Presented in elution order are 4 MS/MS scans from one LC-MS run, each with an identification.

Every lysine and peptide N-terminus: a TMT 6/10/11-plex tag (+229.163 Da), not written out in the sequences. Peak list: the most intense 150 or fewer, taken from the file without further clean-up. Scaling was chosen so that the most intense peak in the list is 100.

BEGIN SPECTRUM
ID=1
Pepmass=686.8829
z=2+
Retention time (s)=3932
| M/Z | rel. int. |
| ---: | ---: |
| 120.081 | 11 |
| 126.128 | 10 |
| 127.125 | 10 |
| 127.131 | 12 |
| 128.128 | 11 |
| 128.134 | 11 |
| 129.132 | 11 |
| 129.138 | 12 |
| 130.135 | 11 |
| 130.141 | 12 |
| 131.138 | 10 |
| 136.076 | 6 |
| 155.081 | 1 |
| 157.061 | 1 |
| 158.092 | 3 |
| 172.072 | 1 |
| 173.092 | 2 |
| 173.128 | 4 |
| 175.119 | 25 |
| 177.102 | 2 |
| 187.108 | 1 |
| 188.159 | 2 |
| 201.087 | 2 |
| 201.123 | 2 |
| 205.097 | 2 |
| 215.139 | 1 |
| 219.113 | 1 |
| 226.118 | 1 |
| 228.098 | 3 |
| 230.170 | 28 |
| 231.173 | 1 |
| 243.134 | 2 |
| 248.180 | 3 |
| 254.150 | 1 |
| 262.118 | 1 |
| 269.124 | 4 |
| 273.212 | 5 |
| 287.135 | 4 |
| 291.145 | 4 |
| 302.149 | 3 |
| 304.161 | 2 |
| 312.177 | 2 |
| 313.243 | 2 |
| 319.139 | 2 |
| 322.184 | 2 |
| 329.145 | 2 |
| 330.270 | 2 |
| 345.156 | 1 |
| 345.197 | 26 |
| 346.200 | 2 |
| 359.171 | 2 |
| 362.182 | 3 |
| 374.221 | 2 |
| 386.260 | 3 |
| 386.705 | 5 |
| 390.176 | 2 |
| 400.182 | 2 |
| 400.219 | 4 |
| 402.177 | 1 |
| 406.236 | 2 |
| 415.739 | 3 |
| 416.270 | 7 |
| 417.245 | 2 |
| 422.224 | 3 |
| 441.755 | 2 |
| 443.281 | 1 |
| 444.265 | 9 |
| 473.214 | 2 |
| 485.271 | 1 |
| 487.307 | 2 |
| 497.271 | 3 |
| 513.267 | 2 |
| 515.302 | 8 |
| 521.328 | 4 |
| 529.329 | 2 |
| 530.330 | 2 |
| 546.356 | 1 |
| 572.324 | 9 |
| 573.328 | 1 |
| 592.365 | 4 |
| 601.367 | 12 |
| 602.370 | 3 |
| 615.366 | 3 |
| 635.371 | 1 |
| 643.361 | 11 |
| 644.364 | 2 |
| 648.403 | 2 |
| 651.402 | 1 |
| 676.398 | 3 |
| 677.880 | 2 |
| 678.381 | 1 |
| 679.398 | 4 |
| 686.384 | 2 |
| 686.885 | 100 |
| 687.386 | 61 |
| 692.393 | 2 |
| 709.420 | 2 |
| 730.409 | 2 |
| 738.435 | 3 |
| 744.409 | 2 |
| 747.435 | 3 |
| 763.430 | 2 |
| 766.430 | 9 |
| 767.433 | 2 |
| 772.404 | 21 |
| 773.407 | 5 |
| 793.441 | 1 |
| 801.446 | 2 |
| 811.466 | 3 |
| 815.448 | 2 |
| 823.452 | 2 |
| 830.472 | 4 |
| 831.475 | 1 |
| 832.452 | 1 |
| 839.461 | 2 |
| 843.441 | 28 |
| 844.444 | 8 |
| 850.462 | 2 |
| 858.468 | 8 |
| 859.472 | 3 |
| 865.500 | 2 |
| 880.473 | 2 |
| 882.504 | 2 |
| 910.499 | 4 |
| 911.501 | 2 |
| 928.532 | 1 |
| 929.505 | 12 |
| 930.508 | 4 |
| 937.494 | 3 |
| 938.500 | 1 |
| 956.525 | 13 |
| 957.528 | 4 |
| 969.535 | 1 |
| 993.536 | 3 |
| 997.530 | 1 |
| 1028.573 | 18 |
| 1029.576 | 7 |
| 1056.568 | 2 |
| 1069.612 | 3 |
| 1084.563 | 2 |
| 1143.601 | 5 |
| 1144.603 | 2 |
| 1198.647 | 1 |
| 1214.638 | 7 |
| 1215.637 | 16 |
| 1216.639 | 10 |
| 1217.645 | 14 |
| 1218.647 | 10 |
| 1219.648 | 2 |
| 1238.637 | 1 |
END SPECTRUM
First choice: DVAGAEALLER, almost certain
Identified fragments: tag reporter at 126.128, tag reporter at 127.125, tag reporter at 127.131, tag reporter at 128.128, tag reporter at 128.134, tag reporter at 129.132, tag reporter at 129.138, tag reporter at 130.135, tag reporter at 130.141, tag reporter at 131.138, y1-NH3+ at 158.092, int(AE-CO) at 173.092, y1+ at 175.119, int(AE) at 201.087, int(LE-CO) at 215.139, whole tag at 230.170, whole tag isotope at 231.173, int(LE) at 243.134, y2-NH3+ at 287.135, y2+ at 304.161, int(AGAE) at 329.145, b1+ at 345.197, b1+ isotope at 346.200, y3-NH3+ at 400.219, a2+ at 416.270, y3+ at 417.245, b2+ at 444.265, a3+ at 487.307, b3+ at 515.302, y4+ at 530.330, b4+ at 572.324, b4+ isotope at 573.328, y5+ at 601.367, y5+ isotope at 602.370, a5+ at 615.366, b5+ at 643.361, b5+ isotope at 644.364, p-H2O++ at 677.880, p-H2O++ isotope at 678.381, p++ at 686.885, p++ isotope at 687.386, y6+ at 730.409, a6+ at 744.409, b6+ at 772.404, b6+ isotope at 773.407, y7+ at 801.446, a7+ at 815.448, b7+ at 843.441, b7+ isotope at 844.444, y8+ at 858.468, y8+ isotope at 859.472, a8+ at 928.532, y9+ at 929.505, y9+ isotope at 930.508, b8+ at 956.525, b8+ isotope at 957.528, y10+ at 1028.573, y10+ isotope at 1029.576, b9+ at 1069.612, b10+ at 1198.647

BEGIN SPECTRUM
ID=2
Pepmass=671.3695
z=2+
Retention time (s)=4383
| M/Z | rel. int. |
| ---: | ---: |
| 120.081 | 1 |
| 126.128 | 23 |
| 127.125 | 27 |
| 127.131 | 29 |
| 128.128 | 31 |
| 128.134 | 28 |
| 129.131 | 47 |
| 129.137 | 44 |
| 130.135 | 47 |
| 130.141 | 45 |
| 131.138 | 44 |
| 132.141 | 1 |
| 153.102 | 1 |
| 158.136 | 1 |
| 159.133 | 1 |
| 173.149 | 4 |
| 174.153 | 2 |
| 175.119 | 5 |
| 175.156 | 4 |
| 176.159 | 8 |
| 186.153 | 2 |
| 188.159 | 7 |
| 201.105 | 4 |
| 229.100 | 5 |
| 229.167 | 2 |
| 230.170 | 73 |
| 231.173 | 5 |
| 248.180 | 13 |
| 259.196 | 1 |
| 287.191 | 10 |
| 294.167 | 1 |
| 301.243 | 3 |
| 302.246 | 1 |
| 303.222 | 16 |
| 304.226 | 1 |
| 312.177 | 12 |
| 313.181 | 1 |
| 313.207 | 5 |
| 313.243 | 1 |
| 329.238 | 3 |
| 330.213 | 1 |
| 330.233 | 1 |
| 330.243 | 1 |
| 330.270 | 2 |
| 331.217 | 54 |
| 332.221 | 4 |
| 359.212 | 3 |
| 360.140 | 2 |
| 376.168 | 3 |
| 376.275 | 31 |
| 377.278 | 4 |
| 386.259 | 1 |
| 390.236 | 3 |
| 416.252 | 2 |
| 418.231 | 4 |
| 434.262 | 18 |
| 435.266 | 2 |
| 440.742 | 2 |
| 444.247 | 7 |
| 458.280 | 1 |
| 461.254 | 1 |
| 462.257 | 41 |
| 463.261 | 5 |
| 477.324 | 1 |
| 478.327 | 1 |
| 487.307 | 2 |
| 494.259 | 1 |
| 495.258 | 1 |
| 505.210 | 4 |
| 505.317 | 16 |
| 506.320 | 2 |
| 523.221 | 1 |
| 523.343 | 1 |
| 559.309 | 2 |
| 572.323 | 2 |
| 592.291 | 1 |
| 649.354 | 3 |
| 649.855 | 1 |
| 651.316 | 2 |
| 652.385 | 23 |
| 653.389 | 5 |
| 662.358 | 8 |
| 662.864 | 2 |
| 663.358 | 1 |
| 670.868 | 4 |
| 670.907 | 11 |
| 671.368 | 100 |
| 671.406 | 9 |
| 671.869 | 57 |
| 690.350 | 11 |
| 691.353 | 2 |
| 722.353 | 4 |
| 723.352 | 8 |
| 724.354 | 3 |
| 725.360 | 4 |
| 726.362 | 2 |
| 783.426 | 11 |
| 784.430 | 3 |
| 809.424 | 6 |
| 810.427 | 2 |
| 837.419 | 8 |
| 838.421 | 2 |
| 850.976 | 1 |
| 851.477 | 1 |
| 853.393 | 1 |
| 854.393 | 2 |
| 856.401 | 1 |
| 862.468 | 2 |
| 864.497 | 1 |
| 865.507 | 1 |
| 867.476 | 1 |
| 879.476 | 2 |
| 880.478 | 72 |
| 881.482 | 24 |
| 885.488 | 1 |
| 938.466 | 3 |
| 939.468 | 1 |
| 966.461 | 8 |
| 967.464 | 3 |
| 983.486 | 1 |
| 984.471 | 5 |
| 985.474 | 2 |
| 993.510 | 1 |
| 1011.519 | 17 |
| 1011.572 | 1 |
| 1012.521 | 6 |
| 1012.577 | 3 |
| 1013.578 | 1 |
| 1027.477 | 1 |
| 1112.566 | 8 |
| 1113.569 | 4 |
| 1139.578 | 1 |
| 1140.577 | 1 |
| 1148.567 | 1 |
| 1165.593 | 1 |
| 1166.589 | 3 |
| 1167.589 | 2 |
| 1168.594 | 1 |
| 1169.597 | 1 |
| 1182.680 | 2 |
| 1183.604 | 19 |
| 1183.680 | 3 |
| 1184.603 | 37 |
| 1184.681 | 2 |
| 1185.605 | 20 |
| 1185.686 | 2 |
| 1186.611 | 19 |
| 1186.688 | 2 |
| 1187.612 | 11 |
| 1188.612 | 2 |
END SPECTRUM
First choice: TMPMFEK, almost certain
Identified fragments: Imm-F at 120.081, tag reporter at 126.128, tag reporter at 127.125, tag reporter at 127.131, tag reporter at 128.128, tag reporter at 128.134, tag reporter at 129.131, tag reporter at 129.137, tag reporter at 130.135, tag reporter at 130.141, tag reporter at 131.138, tag reporter isotope at 132.141, int(MP-CO) at 201.105, int(MP) at 229.100, whole tag at 230.170, whole tag isotope at 231.173, a1+ at 303.222, a1+ isotope at 304.226, b1+ at 331.217, b1+ isotope at 332.221, int(MPM) at 360.140, int(PMF) at 376.168, y1+ at 376.275, y1+ isotope at 377.278, a2+ at 434.262, a2+ isotope at 435.266, y5++ at 440.742, b2-H2O+ at 444.247, b2+ at 462.257, b2+ isotope at 463.261, y2-H2O+ at 487.307, int(PMFE) at 505.210, y2+ at 505.317, y2+ isotope at 506.320, b3+ at 559.309, y3+ at 652.385, y3+ isotope at 653.389, p-H2O++ at 662.358, p-H2O++ isotope at 662.864, p++ at 671.368, p++ isotope at 671.869, b4+ at 690.350, b4+ isotope at 691.353, y4+ at 783.426, y4+ isotope at 784.430, a5+ at 809.424, a5+ isotope at 810.427, b5+ at 837.419, b5+ isotope at 838.421, y5-H2O+ at 862.468, y5+ at 880.478, y5+ isotope at 881.482, a6+ at 938.466, a6+ isotope at 939.468, b6+ at 966.461, b6+ isotope at 967.464, y6-H2O+ at 993.510, y6+ at 1011.519, y6+ isotope at 1012.521

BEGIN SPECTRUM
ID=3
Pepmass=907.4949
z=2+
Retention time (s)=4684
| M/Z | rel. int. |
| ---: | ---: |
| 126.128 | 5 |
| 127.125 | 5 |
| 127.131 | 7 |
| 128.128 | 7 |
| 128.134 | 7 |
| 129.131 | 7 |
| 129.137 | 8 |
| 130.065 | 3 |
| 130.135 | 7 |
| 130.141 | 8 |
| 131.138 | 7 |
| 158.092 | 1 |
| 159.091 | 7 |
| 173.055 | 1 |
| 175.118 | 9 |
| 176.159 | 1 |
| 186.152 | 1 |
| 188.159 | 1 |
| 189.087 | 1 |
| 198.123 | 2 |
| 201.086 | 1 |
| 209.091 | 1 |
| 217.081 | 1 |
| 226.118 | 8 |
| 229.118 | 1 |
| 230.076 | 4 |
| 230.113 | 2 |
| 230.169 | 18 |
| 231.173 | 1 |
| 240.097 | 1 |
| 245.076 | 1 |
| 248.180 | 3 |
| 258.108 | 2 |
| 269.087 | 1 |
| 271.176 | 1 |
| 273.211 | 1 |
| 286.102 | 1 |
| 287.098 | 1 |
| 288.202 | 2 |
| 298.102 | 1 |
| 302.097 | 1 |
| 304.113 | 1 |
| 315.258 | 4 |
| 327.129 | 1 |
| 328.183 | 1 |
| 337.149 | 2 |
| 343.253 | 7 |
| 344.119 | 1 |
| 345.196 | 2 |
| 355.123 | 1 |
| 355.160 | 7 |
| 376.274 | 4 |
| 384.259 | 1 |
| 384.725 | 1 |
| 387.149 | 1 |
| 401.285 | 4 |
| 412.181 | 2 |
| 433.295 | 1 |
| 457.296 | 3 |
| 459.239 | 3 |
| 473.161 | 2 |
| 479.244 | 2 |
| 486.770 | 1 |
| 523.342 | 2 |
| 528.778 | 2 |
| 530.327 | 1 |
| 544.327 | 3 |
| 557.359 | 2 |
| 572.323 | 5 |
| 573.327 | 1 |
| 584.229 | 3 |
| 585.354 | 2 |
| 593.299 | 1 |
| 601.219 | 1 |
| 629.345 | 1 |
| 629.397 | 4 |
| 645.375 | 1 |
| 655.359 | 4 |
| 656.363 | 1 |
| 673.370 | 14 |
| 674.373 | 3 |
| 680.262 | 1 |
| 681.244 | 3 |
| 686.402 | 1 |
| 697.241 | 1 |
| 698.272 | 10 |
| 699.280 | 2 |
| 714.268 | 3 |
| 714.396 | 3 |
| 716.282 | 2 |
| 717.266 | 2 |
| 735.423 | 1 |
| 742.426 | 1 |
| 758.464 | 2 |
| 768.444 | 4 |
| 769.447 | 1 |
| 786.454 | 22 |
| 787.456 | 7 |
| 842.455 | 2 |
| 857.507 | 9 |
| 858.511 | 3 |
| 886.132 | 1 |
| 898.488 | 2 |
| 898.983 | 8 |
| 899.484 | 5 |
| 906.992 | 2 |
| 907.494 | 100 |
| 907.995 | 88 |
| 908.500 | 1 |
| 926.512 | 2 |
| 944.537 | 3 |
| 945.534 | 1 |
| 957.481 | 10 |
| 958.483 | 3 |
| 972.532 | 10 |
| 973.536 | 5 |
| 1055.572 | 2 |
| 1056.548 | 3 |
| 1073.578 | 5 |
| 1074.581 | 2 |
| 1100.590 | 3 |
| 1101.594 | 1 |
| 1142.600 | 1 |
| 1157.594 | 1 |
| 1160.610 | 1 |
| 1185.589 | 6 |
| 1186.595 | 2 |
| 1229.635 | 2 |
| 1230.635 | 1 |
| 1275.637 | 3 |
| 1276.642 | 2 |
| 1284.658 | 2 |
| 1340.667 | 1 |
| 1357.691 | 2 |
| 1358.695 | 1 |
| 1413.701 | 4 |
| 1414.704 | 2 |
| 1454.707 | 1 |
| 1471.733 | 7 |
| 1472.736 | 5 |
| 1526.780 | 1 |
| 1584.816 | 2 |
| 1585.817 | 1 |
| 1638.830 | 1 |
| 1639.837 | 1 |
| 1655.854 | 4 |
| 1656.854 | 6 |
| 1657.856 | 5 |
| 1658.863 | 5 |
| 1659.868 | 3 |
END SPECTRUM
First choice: INQEQDVEVELLR, almost certain
Identified fragments: tag reporter at 126.128, tag reporter at 127.125, tag reporter at 127.131, tag reporter at 128.128, tag reporter at 128.134, tag reporter at 129.131, tag reporter at 129.137, tag reporter at 130.135, tag reporter at 130.141, tag reporter at 131.138, y1-NH3+ at 158.092, y1+ at 175.118, whole tag at 230.169, whole tag isotope at 231.173, y2-NH3+ at 271.176, y2+ at 288.202, a1+ at 315.258, int(VEV) at 328.183, b1+ at 343.253, y3-NH3+ at 384.259, y3+ at 401.285, b2+ at 457.296, y8++ at 486.770, y4+ at 530.327, a3+ at 557.359, b3+ at 585.354, y5+ at 629.397, a4+ at 686.402, b4+ at 714.396, b5+ at 842.455, y7+ at 857.507, y7+ isotope at 858.511, p-H2O++ at 898.488, p-NH3++ at 898.983, p-NH3++ isotope at 899.484, p++ at 907.494, p++ isotope at 907.995, p++ 2nd isotope at 908.500, b6+ at 957.481, b6+ isotope at 958.483, y8+ at 972.532, y8+ isotope at 973.536, b7+ at 1056.548, y9+ at 1100.590, y9+ isotope at 1101.594, a8+ at 1157.594, b8+ at 1185.589, b8+ isotope at 1186.595, y10+ at 1229.635, y10+ isotope at 1230.635, b9+ at 1284.658, y11-NH3+ at 1340.667, y11+ at 1357.691, y11+ isotope at 1358.695, b10+ at 1413.701, b10+ isotope at 1414.704, y12-NH3+ at 1454.707, y12+ at 1471.733, y12+ isotope at 1472.736, b11+ at 1526.780

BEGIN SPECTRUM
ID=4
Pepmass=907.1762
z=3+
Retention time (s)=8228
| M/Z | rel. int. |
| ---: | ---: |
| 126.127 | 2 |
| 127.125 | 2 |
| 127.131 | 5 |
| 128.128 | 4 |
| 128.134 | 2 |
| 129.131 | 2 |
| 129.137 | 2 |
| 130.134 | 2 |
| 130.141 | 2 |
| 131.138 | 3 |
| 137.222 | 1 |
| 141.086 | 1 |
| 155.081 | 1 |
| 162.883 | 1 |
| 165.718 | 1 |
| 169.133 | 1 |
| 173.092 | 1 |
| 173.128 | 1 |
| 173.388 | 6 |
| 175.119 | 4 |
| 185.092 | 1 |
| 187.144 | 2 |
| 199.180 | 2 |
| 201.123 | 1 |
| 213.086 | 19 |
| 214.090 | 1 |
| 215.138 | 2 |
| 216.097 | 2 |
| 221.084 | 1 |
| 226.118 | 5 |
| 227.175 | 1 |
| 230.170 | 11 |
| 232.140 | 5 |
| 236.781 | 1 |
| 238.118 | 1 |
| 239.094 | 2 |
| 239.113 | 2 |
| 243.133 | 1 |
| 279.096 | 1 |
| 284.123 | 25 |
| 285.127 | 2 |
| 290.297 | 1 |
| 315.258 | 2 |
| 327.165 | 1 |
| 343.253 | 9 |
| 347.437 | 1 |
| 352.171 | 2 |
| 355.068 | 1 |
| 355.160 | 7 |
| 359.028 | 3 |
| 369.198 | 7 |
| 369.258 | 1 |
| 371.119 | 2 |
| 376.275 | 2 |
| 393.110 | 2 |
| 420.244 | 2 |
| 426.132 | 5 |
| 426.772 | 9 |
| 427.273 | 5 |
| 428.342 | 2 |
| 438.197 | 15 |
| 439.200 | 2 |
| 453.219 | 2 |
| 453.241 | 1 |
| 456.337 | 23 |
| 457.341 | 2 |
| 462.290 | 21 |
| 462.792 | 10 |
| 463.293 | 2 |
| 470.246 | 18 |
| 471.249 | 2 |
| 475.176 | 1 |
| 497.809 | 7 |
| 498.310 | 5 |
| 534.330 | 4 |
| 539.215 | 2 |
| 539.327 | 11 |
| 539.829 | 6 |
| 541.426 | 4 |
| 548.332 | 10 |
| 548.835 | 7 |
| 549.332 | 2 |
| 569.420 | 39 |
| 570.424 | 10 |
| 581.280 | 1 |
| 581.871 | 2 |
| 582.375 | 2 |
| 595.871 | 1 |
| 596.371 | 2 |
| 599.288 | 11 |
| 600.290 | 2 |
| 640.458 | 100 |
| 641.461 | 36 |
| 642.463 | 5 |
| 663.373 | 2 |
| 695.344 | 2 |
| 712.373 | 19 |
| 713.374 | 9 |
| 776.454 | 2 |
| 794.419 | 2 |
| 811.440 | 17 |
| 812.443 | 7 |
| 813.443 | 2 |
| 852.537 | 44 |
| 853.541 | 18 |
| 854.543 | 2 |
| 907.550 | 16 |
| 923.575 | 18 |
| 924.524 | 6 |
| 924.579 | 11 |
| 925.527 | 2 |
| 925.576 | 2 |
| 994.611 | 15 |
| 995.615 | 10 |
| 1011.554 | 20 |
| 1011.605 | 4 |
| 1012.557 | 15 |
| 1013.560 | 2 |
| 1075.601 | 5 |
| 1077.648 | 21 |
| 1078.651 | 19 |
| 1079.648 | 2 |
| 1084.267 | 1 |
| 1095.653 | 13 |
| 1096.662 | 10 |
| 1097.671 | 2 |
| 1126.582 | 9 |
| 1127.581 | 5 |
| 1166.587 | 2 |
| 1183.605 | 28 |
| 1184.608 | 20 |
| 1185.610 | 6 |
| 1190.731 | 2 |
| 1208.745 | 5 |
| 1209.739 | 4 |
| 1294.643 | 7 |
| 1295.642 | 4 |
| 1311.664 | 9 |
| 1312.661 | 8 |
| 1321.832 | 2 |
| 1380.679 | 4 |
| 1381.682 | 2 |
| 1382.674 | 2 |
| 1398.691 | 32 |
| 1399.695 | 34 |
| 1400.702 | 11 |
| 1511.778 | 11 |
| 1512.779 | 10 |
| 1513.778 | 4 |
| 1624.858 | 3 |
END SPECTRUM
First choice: LLIAPDAATLISQGDSLVLETHGR, almost certain
Identified fragments: tag reporter at 126.127, tag reporter at 127.125, tag reporter at 127.131, tag reporter at 128.128, tag reporter at 128.134, tag reporter at 129.131, tag reporter at 129.137, tag reporter at 130.134, tag reporter at 130.141, tag reporter at 131.138, int(AT-H2O) at 155.081, int(AT) at 173.092, int(IS-CO) at 173.128, y1+ at 175.119, int(PD-CO) at 185.092, int(TL-CO) at 187.144, int(LI-CO) at 199.180, int(IS) at 201.123, int(PD) at 213.086, int(PD) isotope at 214.090, int(TL) at 215.138, int(SQ) at 216.097, int(LI) at 227.175, whole tag at 230.170, y2+ at 232.140, int(TH) at 239.113, int(LE) at 243.133, int(APD) at 284.123, int(APD) isotope at 285.127, a1+ at 315.258, b1+ at 343.253, y3-NH3+ at 352.171, int(APDA) at 355.160, y3+ at 369.198, a2+ at 428.342, y4-NH3+ at 453.219, b2+ at 456.337, b2+ isotope at 457.341, y4+ at 470.246, y4+ isotope at 471.249, a3+ at 541.426, b3+ at 569.420, b3+ isotope at 570.424, y5-H2O+ at 581.280, y5+ at 599.288, y5+ isotope at 600.290, b4+ at 640.458, b4+ isotope at 641.461, b4+ 2nd isotope at 642.463, y6-NH3+ at 695.344, y6+ at 712.373, y6+ isotope at 713.374, y7-NH3+ at 794.419, y7+ at 811.440, y7+ isotope at 812.443, y7+ 2nd isotope at 813.443, b6+ at 852.537, b6+ isotope at 853.541, b6+ 2nd isotope at 854.543, b7+ at 923.575, y8+ at 924.524, b7+ isotope at 924.579, y8+ isotope at 925.527, b7+ 2nd isotope at 925.576, b8+ at 994.611, b8+ isotope at 995.615, y9+ at 1011.554, y9+ isotope at 1012.557, y9+ 2nd isotope at 1013.560, b9-H2O+ at 1077.648, b9-H2O+ isotope at 1078.651, b9-H2O+ 2nd isotope at 1079.648, b9+ at 1095.653, b9+ isotope at 1096.662, b9+ 2nd isotope at 1097.671, y10+ at 1126.582, y10+ isotope at 1127.581, y11-NH3+ at 1166.587, y11+ at 1183.605, y11+ isotope at 1184.608, y11+ 2nd isotope at 1185.610, b10-H2O+ at 1190.731, b10+ at 1208.745, b10+ isotope at 1209.739, y12-NH3+ at 1294.643, y12-NH3+ isotope at 1295.642, y12+ at 1311.664, y12+ isotope at 1312.661, b11+ at 1321.832, y13-H2O+ at 1380.679, y13-H2O+ isotope at 1381.682, y13-H2O+ 2nd isotope at 1382.674, y13+ at 1398.691, y13+ isotope at 1399.695, y13+ 2nd isotope at 1400.702, y14+ at 1511.778, y14+ isotope at 1512.779, y14+ 2nd isotope at 1513.778, y15+ at 1624.858

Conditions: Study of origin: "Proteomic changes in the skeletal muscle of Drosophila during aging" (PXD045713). The sample was obtained from Drosophila melanogaster. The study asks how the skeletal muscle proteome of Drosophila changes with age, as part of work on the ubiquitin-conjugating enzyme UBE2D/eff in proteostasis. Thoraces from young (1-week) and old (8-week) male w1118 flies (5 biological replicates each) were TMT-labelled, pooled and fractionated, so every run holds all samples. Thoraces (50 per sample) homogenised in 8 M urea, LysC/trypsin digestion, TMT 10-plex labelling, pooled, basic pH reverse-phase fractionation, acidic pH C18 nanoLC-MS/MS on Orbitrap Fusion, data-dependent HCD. Sample conditions: run type: fraction series; strain: w1118; material: thorax (skeletal muscle), male; mixed conditions: age 1 week and 8 weeks; fraction: 4. The proteins had been digested by trypsin. Fragment spectra were generated by HCD and measured on Orbitrap Fusion.